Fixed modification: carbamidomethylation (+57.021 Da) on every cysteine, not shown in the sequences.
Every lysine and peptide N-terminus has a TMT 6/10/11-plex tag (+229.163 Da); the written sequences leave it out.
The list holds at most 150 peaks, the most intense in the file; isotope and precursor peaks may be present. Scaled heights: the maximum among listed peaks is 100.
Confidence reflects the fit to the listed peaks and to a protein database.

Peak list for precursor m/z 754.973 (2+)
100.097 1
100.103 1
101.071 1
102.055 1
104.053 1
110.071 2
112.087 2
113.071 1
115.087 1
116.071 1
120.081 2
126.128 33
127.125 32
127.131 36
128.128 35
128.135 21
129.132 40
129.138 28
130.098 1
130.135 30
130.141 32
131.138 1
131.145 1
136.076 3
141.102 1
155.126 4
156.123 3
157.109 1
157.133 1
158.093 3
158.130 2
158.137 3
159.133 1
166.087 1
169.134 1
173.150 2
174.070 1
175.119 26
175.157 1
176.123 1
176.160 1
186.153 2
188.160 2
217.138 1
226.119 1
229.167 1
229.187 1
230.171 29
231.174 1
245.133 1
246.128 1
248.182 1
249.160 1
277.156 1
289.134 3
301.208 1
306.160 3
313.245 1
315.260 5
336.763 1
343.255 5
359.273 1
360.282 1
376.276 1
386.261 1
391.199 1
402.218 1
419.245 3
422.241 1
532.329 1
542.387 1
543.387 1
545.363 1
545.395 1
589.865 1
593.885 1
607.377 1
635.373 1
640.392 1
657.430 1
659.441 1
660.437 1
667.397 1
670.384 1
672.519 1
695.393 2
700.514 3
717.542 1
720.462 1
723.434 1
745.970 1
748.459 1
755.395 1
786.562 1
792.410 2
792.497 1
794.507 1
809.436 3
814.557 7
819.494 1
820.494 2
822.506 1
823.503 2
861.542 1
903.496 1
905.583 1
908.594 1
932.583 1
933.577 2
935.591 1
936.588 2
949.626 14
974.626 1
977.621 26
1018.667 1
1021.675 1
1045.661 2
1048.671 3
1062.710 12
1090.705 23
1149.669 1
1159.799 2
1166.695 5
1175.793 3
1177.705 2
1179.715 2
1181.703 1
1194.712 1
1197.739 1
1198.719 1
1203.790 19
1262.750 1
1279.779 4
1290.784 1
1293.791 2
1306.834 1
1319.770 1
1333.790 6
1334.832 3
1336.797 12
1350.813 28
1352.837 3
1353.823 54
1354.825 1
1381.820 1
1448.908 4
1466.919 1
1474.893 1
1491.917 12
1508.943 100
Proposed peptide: IKNYILMR, probability 99%
Elemental formula: C64[13C]8H123N15[15N]2O15S; Explained intensity: 74%; Backbone bonds with an ion: 7 of 7; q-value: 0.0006; Species: Homo sapiens; Measured neutral mass: 1507.931 Da; Order not shown by the fragments: none
Labelled peaks:
- y1+, 175.12
- y2+, 306.16
- y3+, 419.25
- y4+, 532.33
- y5+, 695.39
- y6+, 809.44
- y7+, 1166.70
- b1+, 343.26
- b2+, 700.51
- b3+, 814.56
- b4+, 977.62
- b5+, 1090.71
- b6+, 1203.79
- b7+, 1334.83
- y1-H2O+, 157.11
- y1-NH3+, 158.09
- y2-NH3+, 289.13
- y3-NH3+, 402.22
- y6-NH3+, 792.41
- y7-NH3+, 1149.67
- b6-NH3++, 593.89
- a1+, 315.26
- a2+, 672.52
- a3+, 786.56
- a4+, 949.63
- a5+, 1062.71
- a6+, 1175.79
- a7+, 1306.83
- precursor-H2O++, 745.97
- precursor+, 1508.94
- NYI internal, 391.20
- KNY internal, 635.37
- KNYI internal, 748.46
- immonium M, 104.05
- immonium R-NH3, 112.09
- immonium Y, 136.08
- tag ion, 230.17
- reporter, 126.13
- reporter, 127.13
- reporter, 127.13
- reporter, 128.13
- reporter, 128.14
- reporter, 129.13
- reporter, 129.14
- reporter, 130.14
- reporter, 130.14
- reporter, 131.14
- reporter, 131.15
- y1+ iso1, 176.12
- tag ion iso1, 231.17

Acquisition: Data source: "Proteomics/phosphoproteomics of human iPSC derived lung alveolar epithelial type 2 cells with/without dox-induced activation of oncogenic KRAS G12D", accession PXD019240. The material is from Homo sapiens. Sample details: strain: iPSC line with NKX2-1 GFP and SFTPC tdTomato reporters; material: iPSC-derived alveolar epithelial type 2 cells; genotype: doxycycline-inducible KRAS G12D in AAVS1; extract: whole proteome; tmt mix: doxycycline vs vehicle. Peptides were generated by digestion with trypsin. Acquired on Q Exactive HF-X. Peaks come from MaxQuant's processed lists, in which most multiply charged fragments are given as 1+.